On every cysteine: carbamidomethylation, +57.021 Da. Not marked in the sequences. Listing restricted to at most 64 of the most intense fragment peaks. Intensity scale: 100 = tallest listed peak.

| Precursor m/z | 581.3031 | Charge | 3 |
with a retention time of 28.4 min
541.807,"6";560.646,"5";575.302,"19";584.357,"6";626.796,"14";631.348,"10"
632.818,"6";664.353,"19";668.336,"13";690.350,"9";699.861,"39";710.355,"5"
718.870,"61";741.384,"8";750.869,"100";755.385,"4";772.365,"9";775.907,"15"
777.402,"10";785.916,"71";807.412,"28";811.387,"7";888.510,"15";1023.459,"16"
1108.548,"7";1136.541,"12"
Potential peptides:
* KITFYQDRPDIM(ox)AK 0.90
Molecular formula: C78H124N20O23S; Precursor error: +0.3 ppm; Bond coverage: 6 of 13; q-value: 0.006; Order not shown by the fragments: T3-F4, Y5-R8, I11-K14
Peak assignments: 690.350 -> y6, 626.796 -> y10^2, 750.869 -> y12^2 +TF, 807.412 -> y13^2 +I, 575.302 -> b9^2, 632.818 -> b10^2 +D

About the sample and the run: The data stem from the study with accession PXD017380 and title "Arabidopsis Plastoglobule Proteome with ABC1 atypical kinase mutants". This sample is of Arabidopsis thaliana origin. Conditions of this sample: strain: Col-0; time: 2.5 weeks growth; medium: soil, 16 hour photoperiod. enzyme=trypsin. Data were collected on Q Exactive.